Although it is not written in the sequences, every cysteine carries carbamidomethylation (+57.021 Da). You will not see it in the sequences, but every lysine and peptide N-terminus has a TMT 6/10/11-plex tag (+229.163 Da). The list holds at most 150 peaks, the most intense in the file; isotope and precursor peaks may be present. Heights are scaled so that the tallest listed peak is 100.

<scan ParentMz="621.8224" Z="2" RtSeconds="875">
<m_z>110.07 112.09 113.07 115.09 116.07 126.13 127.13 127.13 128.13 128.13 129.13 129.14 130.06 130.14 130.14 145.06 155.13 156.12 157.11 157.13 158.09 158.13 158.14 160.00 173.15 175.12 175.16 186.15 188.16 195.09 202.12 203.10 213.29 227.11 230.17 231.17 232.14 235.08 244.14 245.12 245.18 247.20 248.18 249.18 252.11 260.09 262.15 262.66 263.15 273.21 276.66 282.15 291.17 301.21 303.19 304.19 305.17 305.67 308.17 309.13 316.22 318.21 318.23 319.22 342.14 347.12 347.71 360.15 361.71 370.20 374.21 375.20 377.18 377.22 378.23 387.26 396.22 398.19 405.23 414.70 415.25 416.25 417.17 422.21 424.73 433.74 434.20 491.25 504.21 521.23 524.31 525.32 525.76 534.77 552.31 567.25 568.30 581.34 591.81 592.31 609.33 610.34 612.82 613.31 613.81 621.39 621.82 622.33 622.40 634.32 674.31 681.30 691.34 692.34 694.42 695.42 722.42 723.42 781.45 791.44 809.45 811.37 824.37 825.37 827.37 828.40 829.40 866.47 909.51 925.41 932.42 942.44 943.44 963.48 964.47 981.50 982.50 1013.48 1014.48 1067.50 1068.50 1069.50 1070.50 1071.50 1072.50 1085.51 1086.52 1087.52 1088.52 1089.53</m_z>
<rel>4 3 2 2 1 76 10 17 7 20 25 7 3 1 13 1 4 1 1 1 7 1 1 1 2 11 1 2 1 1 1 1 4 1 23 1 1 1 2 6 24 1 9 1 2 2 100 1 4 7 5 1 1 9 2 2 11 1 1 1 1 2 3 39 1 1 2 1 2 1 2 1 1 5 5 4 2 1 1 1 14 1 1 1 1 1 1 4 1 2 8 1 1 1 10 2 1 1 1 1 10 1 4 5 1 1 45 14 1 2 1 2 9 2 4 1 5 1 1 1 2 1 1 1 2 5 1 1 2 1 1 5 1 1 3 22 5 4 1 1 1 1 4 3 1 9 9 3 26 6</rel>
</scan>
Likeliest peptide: ANHGLSGDSR
Match confidence: 0.99
Mods: only the fixed ones; Chemical formula: C47[13C]4H84N17[15N]O18; Monoisotopic mass: 1241.6316 Da; Precursor mass error: -1.0 ppm; Bond coverage: 9 of 9; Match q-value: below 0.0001; Observed mass: 1241.630 Da; Order not fixed by the main ion series: none
Peak identities:
  175.12 y1
  262.15 y2
  377.18 y3
  434.20 y4
  521.23 y5
  634.32 y6
  691.34 y7
  828.40 y8
  414.70 y8++
  942.44 y9
  301.21 b1
  415.25 b2
  552.31 b3
  609.33 b4
  722.42 b5
  361.71 b5++
  809.45 b6
  405.23 b6++
  866.47 b7
  433.74 b7++
  981.50 b8
  491.25 b8++
  534.77 b9++
  157.11 y1-H2O
  158.09 y1-NH3
  244.14 y2-H2O
  245.12 y2-NH3
  360.15 y3-NH3
  417.17 y4-NH3
  504.21 y5-NH3
  674.31 y7-NH3
  811.37 y8-NH3
  925.41 y9-NH3
  592.31 b4-NH3
  791.44 b6-H2O
  396.22 b6-H2O++
  424.73 b7-H2O++
  963.48 b8-H2O
  964.47 b8-NH3
  525.76 b9-H2O++
  273.21 a1
  387.26 a2
  524.31 a3
  581.34 a4
  694.42 a5
  781.45 a6
  612.82 p-H2O++
  613.31 p-NH3++
  621.82 p++
  145.06 SG internal
  195.09 HG internal
  252.11 NH internal
  260.09 SGD internal
  308.17 HGL internal
  309.13 NHG internal
  347.12 SGDS internal
  422.21 NHGL internal
  110.07 imm H
  112.09 imm R-NH3
  230.17 cleaved tag
  126.13 reporter
  127.13 reporter
  127.13 reporter
  128.13 reporter
  128.13 reporter
  129.13 reporter
  129.14 reporter
  130.14 reporter
  130.14 reporter
  231.17 cleaved tag 13C
  263.15 y2 13C
  416.25 b2 13C
  525.32 a3 13C
  610.34 b4 13C
  613.81 p-NH3++ 13C
  622.33 p++ 13C
  692.34 y7 13C
  695.42 a5 13C
  723.42 b5 13C
  829.40 y8 13C
  943.44 y9 13C
  982.50 b8 13C

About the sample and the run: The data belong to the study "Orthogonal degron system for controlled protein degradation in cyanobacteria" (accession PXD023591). Biological source: Synechococcus elongatus PCC 7942 = FACHB-805. Acetone precipitation, TFE-assisted reduction/alkylation, trypsin/LysC digestion, C18 StageTip cleanup, TMT labelling and pooling; nanoLC C18 125-min gradient on Q Exactive HF-X, top-15 HCD DDA. Recorded for this sample: strain: PCC 7942; method: TMT labelling, nanoLC-MS/MS Q Exactive HF-X, HCD DDA; mixed conditions: uninduced, 2 h induced, 4 h induced degron system (3 replicates each). Enzymatic digestion was performed using trypsin.